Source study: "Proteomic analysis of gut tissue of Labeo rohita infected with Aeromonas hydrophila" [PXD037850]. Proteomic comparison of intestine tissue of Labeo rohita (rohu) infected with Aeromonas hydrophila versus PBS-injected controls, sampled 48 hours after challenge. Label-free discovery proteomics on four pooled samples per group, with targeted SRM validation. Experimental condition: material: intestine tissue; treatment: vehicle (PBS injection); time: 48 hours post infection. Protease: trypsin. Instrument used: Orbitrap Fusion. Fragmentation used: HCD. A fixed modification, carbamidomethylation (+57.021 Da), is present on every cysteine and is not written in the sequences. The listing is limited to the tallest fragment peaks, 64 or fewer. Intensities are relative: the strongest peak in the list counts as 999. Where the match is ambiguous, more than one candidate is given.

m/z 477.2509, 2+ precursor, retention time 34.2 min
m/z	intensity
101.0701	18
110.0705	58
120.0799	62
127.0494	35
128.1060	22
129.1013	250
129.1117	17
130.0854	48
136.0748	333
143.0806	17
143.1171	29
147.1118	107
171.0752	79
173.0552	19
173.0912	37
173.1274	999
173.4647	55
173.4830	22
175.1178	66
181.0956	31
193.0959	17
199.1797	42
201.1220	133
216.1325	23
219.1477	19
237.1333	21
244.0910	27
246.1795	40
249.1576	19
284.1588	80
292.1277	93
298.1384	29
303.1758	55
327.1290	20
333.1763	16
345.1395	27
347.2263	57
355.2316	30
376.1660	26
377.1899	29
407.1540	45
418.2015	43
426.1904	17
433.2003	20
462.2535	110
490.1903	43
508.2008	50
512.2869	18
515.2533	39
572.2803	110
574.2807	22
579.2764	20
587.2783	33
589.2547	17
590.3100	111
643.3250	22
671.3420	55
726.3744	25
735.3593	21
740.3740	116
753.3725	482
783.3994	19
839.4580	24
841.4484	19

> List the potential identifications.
{"SLYQDTVK": "99%"}

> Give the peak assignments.
a2 173.1274, y6 753.3725, imm. Y 136.0748, y1-H2O 129.1013, b2 201.1220, y5 590.3100, y4 462.2535, y1 147.1118, internal YQ 292.1277, y3 347.2263, internal YQDT 508.2008, y1-NH3 130.0854, internal YQD 407.1540, y2 246.1795, y6++ 377.1899, internal QD 244.0910, internal QDT 345.1395, y6-H2O 735.3593, internal QDT-H2O 327.1290, imm. Q 101.0701, b5-H2O 589.2547

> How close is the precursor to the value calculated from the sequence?
The m/z calculates to 477.2506, so the error is +0.7 ppm.